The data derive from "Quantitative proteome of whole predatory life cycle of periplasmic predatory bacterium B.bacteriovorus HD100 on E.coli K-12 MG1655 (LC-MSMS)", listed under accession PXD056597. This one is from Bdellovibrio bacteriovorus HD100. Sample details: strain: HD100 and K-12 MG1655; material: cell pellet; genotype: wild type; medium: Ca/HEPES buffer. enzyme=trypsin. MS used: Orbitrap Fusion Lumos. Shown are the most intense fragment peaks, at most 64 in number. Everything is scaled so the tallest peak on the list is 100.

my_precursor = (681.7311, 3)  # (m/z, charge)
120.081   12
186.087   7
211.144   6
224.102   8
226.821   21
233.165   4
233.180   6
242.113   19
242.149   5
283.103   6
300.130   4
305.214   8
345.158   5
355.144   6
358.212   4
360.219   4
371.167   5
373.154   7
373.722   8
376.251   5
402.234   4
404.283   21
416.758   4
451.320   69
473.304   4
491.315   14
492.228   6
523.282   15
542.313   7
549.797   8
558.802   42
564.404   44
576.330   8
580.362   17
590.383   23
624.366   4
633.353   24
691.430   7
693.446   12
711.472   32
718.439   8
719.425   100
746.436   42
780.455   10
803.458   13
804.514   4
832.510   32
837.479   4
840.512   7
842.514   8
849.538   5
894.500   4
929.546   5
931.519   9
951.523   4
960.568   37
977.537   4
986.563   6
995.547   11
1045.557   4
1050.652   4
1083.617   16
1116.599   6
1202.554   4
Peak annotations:
m/z 451.320: y1+
m/z 564.404: y2+
m/z 711.472: y3+
m/z 842.514: y4+
m/z 929.546: y5+
m/z 986.563: y6+
m/z 1083.617: y7+
m/z 542.313: y7++
m/z 404.283: b1+
m/z 491.315: b2+
m/z 590.383: b3+
m/z 719.425: b4+
m/z 832.510: b5+
m/z 960.568: b6+
m/z 473.304: b2-H2O+
m/z 691.430: a4+
m/z 804.514: a5+
m/z 224.102: internal-PGS-H2O
m/z 242.113: internal-PGS
m/z 242.149: internal-IQ
m/z 373.154: internal-PGSM
m/z 120.081: F immonium
m/z 305.214: intact tag
Best match: [TMTpro]-VSVEIQPGSMFLK[TMTpro]
Chance of being right: 0.99
Not ruled out: none in contention
Modifications: a TMTpro tag on the N-terminus and a TMTpro tag on K13; Monoisotopic mass: 2042.1731 Da; Intensity explained: 57%; Bonds covered: 12 of 12; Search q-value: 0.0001; Protein's organism: Bdellovibrio bacteriovorus; Order not fixed by the main ion series: none